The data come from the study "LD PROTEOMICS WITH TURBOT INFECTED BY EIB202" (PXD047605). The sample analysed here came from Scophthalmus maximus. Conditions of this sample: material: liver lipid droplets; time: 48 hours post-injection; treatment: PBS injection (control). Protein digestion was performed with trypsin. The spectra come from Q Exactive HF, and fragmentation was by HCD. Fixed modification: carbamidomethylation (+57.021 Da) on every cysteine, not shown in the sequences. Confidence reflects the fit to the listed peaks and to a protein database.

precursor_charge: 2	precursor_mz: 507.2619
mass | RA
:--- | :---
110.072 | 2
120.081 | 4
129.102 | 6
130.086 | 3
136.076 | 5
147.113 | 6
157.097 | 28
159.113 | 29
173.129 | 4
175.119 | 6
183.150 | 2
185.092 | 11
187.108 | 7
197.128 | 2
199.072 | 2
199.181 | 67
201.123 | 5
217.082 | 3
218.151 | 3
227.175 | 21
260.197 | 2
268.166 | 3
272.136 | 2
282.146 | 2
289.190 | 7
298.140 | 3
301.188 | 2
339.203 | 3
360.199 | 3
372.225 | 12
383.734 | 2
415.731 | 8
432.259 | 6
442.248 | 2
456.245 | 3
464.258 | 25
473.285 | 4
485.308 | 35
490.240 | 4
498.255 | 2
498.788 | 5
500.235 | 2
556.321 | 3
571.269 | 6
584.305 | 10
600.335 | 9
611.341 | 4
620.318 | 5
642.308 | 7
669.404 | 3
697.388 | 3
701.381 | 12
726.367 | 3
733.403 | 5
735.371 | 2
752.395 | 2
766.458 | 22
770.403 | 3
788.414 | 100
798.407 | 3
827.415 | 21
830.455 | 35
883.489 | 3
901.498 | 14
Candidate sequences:
1. SVTDYTSLK (confidence 0.90)
Monoisotopic mass: 1012.5077 Da; Precursor mass error: +1.5 ppm; Share of listed intensity explained: 14%; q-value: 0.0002; Precursor neutral mass: 1012.509 Da
Explained peaks:
- 147.113: y(1)
- 260.197: y(2)
- 611.341: y(5)
- 726.367: y(6)
- 827.415: y(7)
- 187.108: b(2)
- 129.102: y(1)-18
- 130.086: y(1)-17
- 159.113: a(2)
- 498.255: precursor-18^2
- 136.076: Y immonium
Likely also present: SPPLM(ox)IAGGR/2 at m/z 507.77, with y(1) 175.119, b(2) 185.092, b(3) 282.146, y(4) 360.199, y(5) 473.285, y(6) 620.318, y(7) 733.403, y(8) 830.455